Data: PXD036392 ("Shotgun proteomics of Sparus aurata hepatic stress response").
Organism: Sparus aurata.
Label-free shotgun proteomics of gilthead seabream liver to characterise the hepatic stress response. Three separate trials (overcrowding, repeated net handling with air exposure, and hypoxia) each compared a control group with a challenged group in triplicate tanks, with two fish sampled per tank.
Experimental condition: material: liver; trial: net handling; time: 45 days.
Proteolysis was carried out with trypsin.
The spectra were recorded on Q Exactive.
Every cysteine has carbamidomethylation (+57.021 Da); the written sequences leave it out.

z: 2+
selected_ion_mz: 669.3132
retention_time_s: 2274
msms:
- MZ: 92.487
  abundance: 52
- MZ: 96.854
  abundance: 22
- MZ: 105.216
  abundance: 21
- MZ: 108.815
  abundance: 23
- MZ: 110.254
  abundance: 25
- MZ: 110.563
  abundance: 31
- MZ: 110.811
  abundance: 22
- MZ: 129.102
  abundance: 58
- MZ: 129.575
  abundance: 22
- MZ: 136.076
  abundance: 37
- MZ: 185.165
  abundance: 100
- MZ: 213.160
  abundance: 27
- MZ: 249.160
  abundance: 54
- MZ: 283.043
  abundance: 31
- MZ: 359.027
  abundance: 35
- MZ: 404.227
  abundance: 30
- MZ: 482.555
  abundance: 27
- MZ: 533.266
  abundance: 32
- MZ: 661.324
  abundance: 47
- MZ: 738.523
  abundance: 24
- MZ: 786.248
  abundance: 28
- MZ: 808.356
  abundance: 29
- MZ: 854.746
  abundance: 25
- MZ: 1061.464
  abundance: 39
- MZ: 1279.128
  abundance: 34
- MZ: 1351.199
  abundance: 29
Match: LVGEMM[Oxidation]QETGAR
Reliability: 85%
Monoisotopic mass: 1336.6115 Da
Error: +0.2 ppm
Share of listed intensity explained: 34%
Protein match: Vigilin (HDLBP, A0A671VJ82)
Organism: Sparus aurata
Order not fixed by the main ion series: L1-V2, G3-M5, T9-R12
Peak identities:
185.17  a2
213.16  b2
404.23  y4
533.27  y5
661.32  y6
808.36  y7
1061.46  y10-CH4SO